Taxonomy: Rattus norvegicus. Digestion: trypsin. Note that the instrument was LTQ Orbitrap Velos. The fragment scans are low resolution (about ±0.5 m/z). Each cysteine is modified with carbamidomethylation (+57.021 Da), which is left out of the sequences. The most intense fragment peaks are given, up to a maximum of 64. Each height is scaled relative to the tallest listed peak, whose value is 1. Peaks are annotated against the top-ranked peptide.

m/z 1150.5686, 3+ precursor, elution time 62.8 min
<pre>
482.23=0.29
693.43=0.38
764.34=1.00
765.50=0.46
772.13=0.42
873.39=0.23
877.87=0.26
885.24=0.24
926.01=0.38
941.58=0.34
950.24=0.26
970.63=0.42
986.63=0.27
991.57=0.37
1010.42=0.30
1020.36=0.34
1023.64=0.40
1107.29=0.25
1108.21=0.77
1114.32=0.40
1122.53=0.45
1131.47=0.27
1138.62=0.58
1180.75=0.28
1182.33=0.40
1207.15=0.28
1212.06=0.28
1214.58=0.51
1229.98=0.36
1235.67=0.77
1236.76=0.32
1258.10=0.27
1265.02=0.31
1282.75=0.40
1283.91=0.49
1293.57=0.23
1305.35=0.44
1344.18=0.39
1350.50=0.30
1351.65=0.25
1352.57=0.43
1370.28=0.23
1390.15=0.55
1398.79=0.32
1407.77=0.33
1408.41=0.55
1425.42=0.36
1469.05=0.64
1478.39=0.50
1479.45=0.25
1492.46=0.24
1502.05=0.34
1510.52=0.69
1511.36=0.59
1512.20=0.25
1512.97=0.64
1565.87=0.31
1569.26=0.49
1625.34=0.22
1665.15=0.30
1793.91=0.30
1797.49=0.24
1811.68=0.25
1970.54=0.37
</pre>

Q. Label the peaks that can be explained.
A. y7 = 693.43 | y8 +A = 764.34 | y10 +NI = 991.57 | y11 +M = 1122.53 | y12 +L = 1235.67 | y13 +D = 1350.50 | y16 +FWQ = 1811.68 | y17²⁺ +K = 970.63 | y18²⁺ +V = 1020.36 | y22²⁺ = 1214.58 | y23²⁺ +H = 1282.75 | y25²⁺ +VD = 1390.15 | y26²⁺ +A = 1425.42 | y27²⁺ +S = 1469.05 | y29²⁺ +LS = 1569.26 | y30²⁺ +L = 1625.34 | b10 = 1023.64 | b15 = 1510.52 | b18²⁺ +KFW = 986.63 | b20²⁺ +QD = 1108.21 | b22²⁺ +LM = 1229.98 | b26²⁺ = 1407.77 | y16-H2O = 1793.91 | b15-H2O = 1492.46 | b25-H2O²⁺ = 1370.28 | y8 isotope = 765.50 | y12 isotope = 1236.76 | y13 isotope = 1351.65 | b15 isotope = 1511.36

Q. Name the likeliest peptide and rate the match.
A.
  EALLSSAVDHGSDEVKFWQDLMNIAGTTLSSK (confident, 99%)

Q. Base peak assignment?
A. m/z 764.34 is due to y8, that is, the last 8 residues (AGTTLSSK), charge 1+.